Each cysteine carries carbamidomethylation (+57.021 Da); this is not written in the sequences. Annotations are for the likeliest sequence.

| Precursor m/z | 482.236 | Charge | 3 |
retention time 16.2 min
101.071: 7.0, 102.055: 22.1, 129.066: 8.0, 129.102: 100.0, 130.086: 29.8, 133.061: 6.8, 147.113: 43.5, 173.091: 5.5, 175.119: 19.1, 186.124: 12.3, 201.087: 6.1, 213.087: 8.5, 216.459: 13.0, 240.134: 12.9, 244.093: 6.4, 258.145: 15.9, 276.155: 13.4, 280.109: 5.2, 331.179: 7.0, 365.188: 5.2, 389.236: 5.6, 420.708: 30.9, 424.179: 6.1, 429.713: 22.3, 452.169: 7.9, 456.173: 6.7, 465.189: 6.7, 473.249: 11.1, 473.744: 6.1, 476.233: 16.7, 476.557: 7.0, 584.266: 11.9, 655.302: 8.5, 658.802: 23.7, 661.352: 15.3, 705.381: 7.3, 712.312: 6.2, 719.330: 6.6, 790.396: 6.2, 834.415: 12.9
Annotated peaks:
147.113  y1 +K
276.155  y2 +E
476.233  y4 +AE
661.352  y6 +GK
331.179  y6^2
790.396  y7 +E
658.802  y12^2
584.266  b5
655.302  b6 +A
129.102  y1-18
130.086  y1-17
258.145  y2-18
476.557  precursor-17^3
456.173  int PDQD
101.071  immonium Q
102.055  immonium E
Plausible peptides:
  KPDQDAEGKAEEK (confidence 0.99)
Modifications: none
Formula: C59H97N17O25
Share of listed intensity explained: 58%
Cleavages seen: 7 of 12
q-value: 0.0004
Protein: Brain acid soluble protein 1 (BASP1, P80723)
Protein's organism: Homo sapiens
Cleavage: one end was not made by the enzyme
Residues whose order the peaks leave open: P2-D5, G8-K9, A10-E11

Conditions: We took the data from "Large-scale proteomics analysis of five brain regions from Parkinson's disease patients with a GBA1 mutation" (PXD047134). Organism(s): Homo sapiens. Sample details: material: brain tissue; clinical group: idiopathic Parkinson's disease. Digest: trypsin. Fragmentation: HCD; instrument: Q Exactive HF.